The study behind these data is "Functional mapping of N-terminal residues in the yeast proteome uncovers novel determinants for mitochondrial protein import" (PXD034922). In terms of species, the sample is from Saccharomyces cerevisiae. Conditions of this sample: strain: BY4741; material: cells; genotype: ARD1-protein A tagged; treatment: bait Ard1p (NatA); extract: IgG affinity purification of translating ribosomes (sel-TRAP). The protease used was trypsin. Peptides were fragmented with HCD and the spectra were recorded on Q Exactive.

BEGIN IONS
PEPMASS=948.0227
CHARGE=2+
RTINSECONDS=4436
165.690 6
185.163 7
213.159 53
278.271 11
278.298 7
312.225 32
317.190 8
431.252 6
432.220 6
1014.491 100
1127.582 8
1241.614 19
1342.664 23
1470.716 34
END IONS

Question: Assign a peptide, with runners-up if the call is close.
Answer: VLVLGATNLPWAIDDAAR
Reliability: confident, 99%

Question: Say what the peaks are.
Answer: 185.163 [a2], 213.159 [b2], 312.225 [b3], 317.190 [y3], 432.220 [y4], 1014.491 [y9], 1127.582 [y10], 1241.614 [y11], 1342.664 [y12], 1470.716 [y14]

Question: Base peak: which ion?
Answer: m/z 1014.491 represents y9, namely the last 9 residues (PWAIDDAAR), charge 1+.

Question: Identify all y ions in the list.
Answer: y3, y4, y9, y10, y11, y12 and y14.

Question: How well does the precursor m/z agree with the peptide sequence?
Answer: The calculated value is m/z 948.0229, and the resulting error is -0.2 ppm.